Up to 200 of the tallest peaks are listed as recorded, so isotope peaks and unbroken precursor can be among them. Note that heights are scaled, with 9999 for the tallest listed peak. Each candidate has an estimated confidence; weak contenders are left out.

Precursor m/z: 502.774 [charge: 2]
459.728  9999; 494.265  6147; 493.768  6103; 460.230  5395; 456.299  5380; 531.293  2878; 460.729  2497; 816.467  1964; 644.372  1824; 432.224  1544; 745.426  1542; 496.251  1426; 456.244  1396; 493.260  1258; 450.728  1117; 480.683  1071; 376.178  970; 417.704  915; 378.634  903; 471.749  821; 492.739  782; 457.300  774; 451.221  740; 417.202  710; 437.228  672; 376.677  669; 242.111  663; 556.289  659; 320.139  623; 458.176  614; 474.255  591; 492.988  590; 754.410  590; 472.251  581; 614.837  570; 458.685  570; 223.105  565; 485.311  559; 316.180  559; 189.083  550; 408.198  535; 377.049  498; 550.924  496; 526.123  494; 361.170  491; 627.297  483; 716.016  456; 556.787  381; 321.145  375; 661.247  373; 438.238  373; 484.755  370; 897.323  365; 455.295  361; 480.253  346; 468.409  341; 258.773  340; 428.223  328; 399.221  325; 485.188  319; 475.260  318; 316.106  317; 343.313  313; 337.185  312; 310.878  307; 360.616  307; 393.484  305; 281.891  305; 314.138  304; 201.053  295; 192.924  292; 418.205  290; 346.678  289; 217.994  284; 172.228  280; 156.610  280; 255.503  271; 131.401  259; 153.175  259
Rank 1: TSATIVYHL
Confidence: 0.99
Modified residues: none
Elemental formula: C46H73N11O14
Calculated mass: 1003.5338 Da
Share of listed intensity explained: 32%
Backbone bonds with an ion: 6 of 8
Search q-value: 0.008
Protein: Regulator of nonsense transcripts 1 (UPF1, Q92900)
Position in protein: 512-520
Species: Homo sapiens
Fragment matches: 242.111 is b3-18, 361.170 is b4, 428.223 is b8-18^2, 432.224 is y3, 437.228 is b8^2, 456.244 is b5-18, 474.255 is b5, 475.260 is b5 M+1, 493.768 is p-18^2, 494.265 is p-17^2, 531.293 is y4, 644.372 is y5, 745.426 is y6, 816.467 is y7

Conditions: The sample is from Homo sapiens. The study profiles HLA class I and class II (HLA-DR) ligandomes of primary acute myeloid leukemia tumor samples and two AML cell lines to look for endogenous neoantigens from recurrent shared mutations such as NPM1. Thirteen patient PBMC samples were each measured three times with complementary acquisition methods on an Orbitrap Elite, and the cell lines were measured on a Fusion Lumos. Experimental condition: material: peripheral blood mononuclear cells; clinical group: acute myeloid leukemia; extract: HLA-bound peptides (immunoprecipitation). Peptides analyzed as is, no protease digest. The technique used to fragment the peptides was CID.